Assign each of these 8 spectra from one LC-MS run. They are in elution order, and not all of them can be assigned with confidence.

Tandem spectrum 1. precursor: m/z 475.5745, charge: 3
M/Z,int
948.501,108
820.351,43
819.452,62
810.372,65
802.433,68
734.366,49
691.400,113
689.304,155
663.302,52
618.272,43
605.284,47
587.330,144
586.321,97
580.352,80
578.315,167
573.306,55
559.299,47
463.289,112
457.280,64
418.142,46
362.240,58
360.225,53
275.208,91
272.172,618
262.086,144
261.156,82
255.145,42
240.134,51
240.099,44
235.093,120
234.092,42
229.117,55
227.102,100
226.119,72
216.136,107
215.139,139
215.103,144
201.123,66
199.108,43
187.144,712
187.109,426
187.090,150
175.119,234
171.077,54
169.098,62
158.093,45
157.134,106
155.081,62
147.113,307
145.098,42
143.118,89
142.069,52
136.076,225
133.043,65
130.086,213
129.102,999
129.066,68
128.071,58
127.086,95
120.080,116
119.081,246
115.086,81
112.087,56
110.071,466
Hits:
#1 TLTC[+57.0215]EQIDTSKK selected as M+1: secure, 99%
Explained peaks: y1-H2O = 129.102, y1-NH3 = 130.086, imm. C(cam) = 133.043, y1 = 147.113, a2 = 187.144, b2 = 215.139, y2 = 275.208, y3 = 362.240, int(C[+57.0215]EQ) = 418.142, y4 = 463.289, y5 = 578.315, y6 = 691.400, y7-NH3 = 802.433, y7 = 819.452, y8 = 948.501

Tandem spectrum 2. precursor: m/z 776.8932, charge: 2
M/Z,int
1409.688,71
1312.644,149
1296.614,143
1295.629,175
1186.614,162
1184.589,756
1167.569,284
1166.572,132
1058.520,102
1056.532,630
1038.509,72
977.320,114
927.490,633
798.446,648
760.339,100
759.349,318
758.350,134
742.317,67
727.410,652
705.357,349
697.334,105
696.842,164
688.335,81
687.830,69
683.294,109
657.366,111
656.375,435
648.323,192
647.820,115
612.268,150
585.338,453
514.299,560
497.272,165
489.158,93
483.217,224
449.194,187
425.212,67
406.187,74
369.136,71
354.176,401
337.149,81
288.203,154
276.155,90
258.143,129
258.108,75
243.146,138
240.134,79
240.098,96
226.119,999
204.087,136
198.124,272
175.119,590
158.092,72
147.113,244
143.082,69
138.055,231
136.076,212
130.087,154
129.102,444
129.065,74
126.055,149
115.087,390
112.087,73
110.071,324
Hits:
#1 AAPQQEEAAAAPLER selected as M+1: secure, 99%
Explained peaks: imm. R-NH3 = 112.087, a2 = 115.087, b2 = 143.082, y1-NH3 = 158.092, y1 = 175.119, int(PQ-CO) = 198.124, int(PQ) = 226.119, int(QE-H2O) = 240.098, b3 = 240.134, int(QE) = 258.108, int(PQQ) = 354.176, int(APQQ) = 425.212, int(PQQE) = 483.217, y4-NH3 = 497.272, y4 = 514.299, y5 = 585.338, y12-H2O^2+ = 647.820, y12-H2O^2+ M+1 = 648.323, y6 = 656.375, y13-NH3^2+ = 696.842, y13^2+ = 705.357, y7 = 727.410, y8 = 798.446, y9 = 927.490, y10 = 1056.532, y11-H2O = 1166.572, y11-NH3 = 1167.569, y11 = 1184.589, y12-NH3 = 1295.629, y12 = 1312.644

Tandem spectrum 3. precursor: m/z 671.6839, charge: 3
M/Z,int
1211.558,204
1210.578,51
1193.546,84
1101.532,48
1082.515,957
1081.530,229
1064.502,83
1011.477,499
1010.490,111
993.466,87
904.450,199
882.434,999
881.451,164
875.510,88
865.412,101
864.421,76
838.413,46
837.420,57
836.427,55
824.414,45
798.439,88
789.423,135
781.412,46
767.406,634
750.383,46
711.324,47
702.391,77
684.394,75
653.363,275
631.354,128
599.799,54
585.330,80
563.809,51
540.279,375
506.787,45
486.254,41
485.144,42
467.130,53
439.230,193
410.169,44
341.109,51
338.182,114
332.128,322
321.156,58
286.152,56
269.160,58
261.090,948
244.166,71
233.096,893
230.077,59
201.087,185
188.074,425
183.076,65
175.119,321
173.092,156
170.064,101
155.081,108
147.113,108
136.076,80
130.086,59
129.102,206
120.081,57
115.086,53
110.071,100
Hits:
#1 KEDIVVNPGRDSATNQIR selected as M+1: favoured, 80%
#2 KEDIVVN[+0.9840]PGRDSATNQIR: outside chance, 10%
The 1 Da shift has two readings: isotope or deamidation.
Explained peaks under the best match: y1 = 175.119, b4 = 486.254, b5 = 585.330, y5 = 631.354, b6 = 684.394, y6 = 702.391, b7-NH3 = 781.412, y7 = 789.423, b7 = 798.439, y8 = 904.450

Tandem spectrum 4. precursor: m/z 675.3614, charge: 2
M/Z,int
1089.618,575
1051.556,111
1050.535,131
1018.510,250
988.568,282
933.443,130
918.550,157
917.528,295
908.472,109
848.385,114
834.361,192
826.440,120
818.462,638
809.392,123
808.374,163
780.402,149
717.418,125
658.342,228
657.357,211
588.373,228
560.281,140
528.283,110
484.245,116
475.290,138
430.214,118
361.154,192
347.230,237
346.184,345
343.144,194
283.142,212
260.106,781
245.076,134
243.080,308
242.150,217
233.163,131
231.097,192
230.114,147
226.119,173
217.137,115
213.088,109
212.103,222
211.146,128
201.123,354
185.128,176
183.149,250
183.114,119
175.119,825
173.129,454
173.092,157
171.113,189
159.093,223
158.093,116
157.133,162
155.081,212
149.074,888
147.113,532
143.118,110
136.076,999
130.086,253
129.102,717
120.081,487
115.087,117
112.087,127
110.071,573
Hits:
#1 MQTAVTELQTVK selected as M+1: secure, 99%
Explained peaks: y1-H2O = 129.102, y1-NH3 = 130.086, y1 = 147.113, b2-NH3 = 243.080, b2 = 260.106, b3-H2O = 343.144, y3 = 347.230, b3 = 361.154, y4 = 475.290, y5 = 588.373, y6 = 717.418, y7 = 818.462, y8 = 917.528, y9 = 988.568, y10 = 1089.618

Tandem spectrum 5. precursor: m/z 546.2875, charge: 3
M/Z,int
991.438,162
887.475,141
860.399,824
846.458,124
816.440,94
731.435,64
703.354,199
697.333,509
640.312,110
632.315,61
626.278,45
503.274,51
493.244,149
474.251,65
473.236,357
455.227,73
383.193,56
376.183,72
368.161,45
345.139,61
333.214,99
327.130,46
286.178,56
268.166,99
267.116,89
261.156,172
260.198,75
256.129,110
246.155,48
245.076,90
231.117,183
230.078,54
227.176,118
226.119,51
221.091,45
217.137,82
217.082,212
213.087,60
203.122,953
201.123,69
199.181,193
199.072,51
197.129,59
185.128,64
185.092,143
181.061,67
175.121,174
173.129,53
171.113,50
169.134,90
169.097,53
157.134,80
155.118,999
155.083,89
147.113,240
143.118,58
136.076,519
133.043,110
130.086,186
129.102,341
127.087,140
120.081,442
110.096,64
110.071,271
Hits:
#1 LIAPVADNEAAVPN[+0.9840]NK: favoured, 80%
Explained peaks: y1-H2O = 129.102, y1-NH3 = 130.086, y1 = 147.113, a2 = 199.181, b2 = 227.176, y2 = 261.156, y3 = 376.183, y4-H2O = 455.227, y4 = 473.236, y14-NH3^2+ = 697.333

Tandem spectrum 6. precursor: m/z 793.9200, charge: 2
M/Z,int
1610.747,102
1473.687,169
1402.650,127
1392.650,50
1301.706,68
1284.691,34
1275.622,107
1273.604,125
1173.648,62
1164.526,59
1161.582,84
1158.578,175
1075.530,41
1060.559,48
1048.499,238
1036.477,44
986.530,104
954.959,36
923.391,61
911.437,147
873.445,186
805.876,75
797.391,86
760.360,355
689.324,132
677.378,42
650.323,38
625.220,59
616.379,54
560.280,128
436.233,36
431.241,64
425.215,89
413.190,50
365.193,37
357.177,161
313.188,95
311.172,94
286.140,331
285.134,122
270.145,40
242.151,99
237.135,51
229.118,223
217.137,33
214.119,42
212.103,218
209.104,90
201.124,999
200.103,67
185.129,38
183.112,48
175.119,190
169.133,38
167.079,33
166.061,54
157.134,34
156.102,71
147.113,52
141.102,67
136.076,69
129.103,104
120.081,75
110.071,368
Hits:
#1 FHQLDITDLQSIR selected as M+1: favoured, 70%
Explained peaks: imm. H = 110.071, imm. F = 120.081, y1 = 175.119, b2 = 285.134, b3 = 413.190, y5 = 616.379, y9 = 1060.559, y10 = 1173.648, y11-NH3 = 1284.691, y11 = 1301.706

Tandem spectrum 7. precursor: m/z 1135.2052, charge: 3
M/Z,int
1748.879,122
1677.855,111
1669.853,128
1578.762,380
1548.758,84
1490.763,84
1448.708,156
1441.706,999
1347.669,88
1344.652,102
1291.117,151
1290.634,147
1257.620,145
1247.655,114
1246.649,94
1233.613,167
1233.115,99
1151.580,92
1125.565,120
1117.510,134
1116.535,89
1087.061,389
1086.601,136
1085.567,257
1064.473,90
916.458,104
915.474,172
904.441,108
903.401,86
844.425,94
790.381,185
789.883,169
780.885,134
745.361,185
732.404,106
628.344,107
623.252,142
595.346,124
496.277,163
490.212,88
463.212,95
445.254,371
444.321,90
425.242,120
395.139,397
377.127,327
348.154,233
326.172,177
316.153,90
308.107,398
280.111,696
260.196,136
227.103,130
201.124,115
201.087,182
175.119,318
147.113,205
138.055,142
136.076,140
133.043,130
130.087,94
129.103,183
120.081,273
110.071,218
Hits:
#1 C[+57.0215]FSLDSLDYEPEVVAVHPSGDAVAVGGADGNVR selected as M+1: secure, 99%
Explained peaks: imm. H = 110.071, imm. F = 120.081, a1 = 133.043, imm. Y = 136.076, y1 = 175.119, int(SL) = 201.124, int(EP) = 227.103, a2 = 280.111, b2 = 308.107, int(SLD) = 316.153, int(PEV) = 326.172, b3-H2O = 377.127, b3 = 395.139, int(PEVV) = 425.242, y4 = 445.254, b4-H2O = 490.212, int(PEVVA) = 496.277, int(PEVVAV) = 595.346, b5 = 623.252, y8 = 745.361, y17-H2O^2+ = 780.885, y17^2+ = 789.883, y17^2+ M+1 = 790.381, y9 = 844.425, y10 = 915.474, b19-H2O^2+ = 1064.473, y12 = 1085.567, y23^2+ = 1087.061, y24^2+ = 1151.580, y25^2+ = 1233.115, y25^2+ M+1 = 1233.613, y14 = 1257.620, y26^2+ = 1290.634, y15 = 1344.652, y16 = 1441.706, y17 = 1578.762, y18 = 1677.855, y19 = 1748.879

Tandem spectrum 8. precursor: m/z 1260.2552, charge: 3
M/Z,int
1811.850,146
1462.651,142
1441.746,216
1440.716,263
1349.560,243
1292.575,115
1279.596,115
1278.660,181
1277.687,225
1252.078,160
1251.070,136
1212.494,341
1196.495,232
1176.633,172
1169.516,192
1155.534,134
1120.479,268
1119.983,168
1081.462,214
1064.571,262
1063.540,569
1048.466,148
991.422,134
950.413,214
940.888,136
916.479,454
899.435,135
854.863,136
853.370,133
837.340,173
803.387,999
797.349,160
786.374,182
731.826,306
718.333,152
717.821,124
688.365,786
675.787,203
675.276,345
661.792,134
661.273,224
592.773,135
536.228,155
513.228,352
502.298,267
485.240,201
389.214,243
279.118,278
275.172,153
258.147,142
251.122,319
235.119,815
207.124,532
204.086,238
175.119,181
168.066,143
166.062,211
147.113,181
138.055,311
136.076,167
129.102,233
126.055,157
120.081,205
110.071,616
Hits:
#1 MFPHPQDC[+57.0215]AQHLMNGDTLSGVYTIFLN[+0.9840]GELNQK selected as M+2: probable, 90%
Explained peaks: imm. H = 110.071, imm. F = 120.081, y1-H2O = 129.102, imm. Y = 136.076, y1 = 147.113, int(PH-CO) = 207.124, int(PH) = 235.119, a2 = 251.122, y2-NH3 = 258.147, y2 = 275.172, b2 = 279.118, y3 = 389.214, int(ELNQ) = 485.240, y4 = 502.298, b4 = 513.228, b11^2+ = 675.276, y6 = 688.365, b12^2+ = 731.826, y7-NH3 = 786.374, b13^2+ = 797.349, y7 = 803.387, b7 = 853.370, y8-NH3 = 899.435, y8 = 916.479, y9 = 1063.540, y10 = 1176.633, b10 = 1212.494, y11 = 1277.687, b23-NH3^2+ = 1292.575, b11 = 1349.560, y12 = 1440.716, b12 = 1462.651

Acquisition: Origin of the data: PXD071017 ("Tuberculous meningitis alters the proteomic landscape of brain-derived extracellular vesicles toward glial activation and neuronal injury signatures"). The sample analysed here came from Oryctolagus cuniculus. Sample conditions: material: brain-derived extracellular vesicles. Protease: trypsin. Acquired on Orbitrap Exploris 240.